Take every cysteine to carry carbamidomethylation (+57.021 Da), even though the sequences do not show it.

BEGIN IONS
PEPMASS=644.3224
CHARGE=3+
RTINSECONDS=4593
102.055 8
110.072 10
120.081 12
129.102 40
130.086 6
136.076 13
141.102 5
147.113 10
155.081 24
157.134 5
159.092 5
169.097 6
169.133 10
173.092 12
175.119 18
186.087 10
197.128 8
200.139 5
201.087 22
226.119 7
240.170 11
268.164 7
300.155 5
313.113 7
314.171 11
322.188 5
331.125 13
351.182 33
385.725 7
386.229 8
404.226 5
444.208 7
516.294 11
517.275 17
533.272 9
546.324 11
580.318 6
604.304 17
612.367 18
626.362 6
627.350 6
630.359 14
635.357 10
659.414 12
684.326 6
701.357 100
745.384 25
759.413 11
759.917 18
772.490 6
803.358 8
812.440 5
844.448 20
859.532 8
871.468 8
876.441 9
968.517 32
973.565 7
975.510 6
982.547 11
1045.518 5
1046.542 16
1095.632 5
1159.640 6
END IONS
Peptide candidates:
* IADYEAASAAPGIPAEQTR (prob. 90%)
Modifications: none; Precursor error: +1.1 ppm; Explained intensity: 35%; Backbone bonds with an ion: 8 of 18; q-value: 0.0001; Protein: Mitochondrial import inner membrane translocase subunit Tim10 B (Timm10b, Q9WV96); Organism: Mus musculus; Measured neutral mass: 1929.945 Da
Peaks accounted for: 102.055 is immonium E; 136.076 is immonium Y; 157.134 is a2; 175.119 is y1; 226.119 is int. APG; 268.164 is int. PGI; 300.155 is b3; 351.182 is y6++; 404.226 is y3; 533.272 is y4; 604.304 is y5; 684.326 is y6-NH3; 701.357 is y6; 803.358 is b8-H2O; 871.468 is y8; 968.517 is y9
Looks chimeric with: DTNLVDIPASSR, 2+, precursor 644.33. Ions: 331.125 is b3; 444.208 is b4; 517.275 is y5; 630.359 is y6; 745.384 is y7; 844.448 is y8

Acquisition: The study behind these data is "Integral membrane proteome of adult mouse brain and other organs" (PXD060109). The material is from Mus musculus. The sample: genotype: wild type; material: spleen; extract: integral membrane fraction (carbonate-extracted); time: adult. The peptides result from digestion with trypsin.